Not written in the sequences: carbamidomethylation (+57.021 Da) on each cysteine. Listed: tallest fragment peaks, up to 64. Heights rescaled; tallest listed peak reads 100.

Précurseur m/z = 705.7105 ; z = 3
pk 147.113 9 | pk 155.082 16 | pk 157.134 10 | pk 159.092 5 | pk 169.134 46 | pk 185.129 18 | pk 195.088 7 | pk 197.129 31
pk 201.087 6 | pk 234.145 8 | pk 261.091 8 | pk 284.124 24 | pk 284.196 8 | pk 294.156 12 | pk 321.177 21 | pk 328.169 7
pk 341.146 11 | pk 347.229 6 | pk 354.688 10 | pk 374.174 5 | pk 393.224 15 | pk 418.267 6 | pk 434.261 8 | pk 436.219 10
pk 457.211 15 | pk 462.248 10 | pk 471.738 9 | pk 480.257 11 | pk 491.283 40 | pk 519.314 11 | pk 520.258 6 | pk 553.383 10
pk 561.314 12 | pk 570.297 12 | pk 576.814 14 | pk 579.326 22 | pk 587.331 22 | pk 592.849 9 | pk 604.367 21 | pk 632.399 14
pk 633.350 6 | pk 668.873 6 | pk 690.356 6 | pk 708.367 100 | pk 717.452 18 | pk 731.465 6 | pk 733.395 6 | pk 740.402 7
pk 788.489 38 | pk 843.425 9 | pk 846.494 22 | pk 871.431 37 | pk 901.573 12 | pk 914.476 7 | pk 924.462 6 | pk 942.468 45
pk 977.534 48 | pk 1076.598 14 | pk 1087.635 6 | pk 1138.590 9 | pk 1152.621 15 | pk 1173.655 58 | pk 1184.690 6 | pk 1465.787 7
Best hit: HGVVSVEYAPVMELLGLSSK 99%
Molecular formula: C95H155N23O29S; Theoretical neutral mass: 2114.1082 Da; Precursor mass error: +0.7 ppm; Share of listed intensity explained: 71%; Backbone bonds with an ion: 18 of 19; From protein: DNA-binding protein (Pden_2263, A1B4B1); Species: Paracoccus denitrificans; Neutral mass: 2114.110 Da; Stretches of unproven order: H1-G2
Ion assignments: 147.113 [y1] | 169.134 [internal PV-CO] | 195.088 [b2] | 197.129 [internal PV] | 234.145 [y2] | 261.091 [internal ME] | 294.156 [b3] | 321.177 [y3] | 328.169 [internal PVM] | 354.688 [b7^2] | 374.174 [internal MEL] | 393.224 [b4] | 434.261 [y4] | 436.219 [b8^2] | 457.211 [internal PVME] | 462.248 [b5-H2O] | 471.738 [b9^2] | 480.257 [b5] | 491.283 [y5] | 561.314 [b6-H2O] | 570.297 [internal PVMEL] | 579.326 [b6] | 587.331 [y11^2] | 604.367 [y6] | 690.356 [b7-H2O] | 708.367 [b7] | 717.452 [y7] | 846.494 [y8] | 871.431 [b8] | 914.476 [a9] | 924.462 [b9-H2O] | 942.468 [b9] | 977.534 [y9] | 1076.598 [y10] | 1138.590 [b11] | 1173.655 [y11]
Apparently also in the isolation window: LAVLRPQMQDIAELGPGEIGVLTASIK, 4+, precursor 705.65. Ions: 185.129 [b2] | 284.196 [b3] | 347.229 [y3] | 418.267 [y4] | 519.314 [y5] | 553.383 [b5] | 632.399 [y6] | 731.465 [y7] | 788.489 [y8] | 901.573 [y9] | 1087.635 [y11] | 1152.621 [b10] | 1184.690 [y12] | 1465.787 [b13]

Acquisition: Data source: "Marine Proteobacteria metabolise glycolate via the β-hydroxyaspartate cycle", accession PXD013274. The sample material stems from Paracoccus denitrificans PD1222. Experimental condition: strain: PD1222; material: cells; time: mid-exponential phase; extract: SDS lysate, tryptic peptides (SP3). Protein cleavage by trypsin. Acquisition was done on Q Exactive.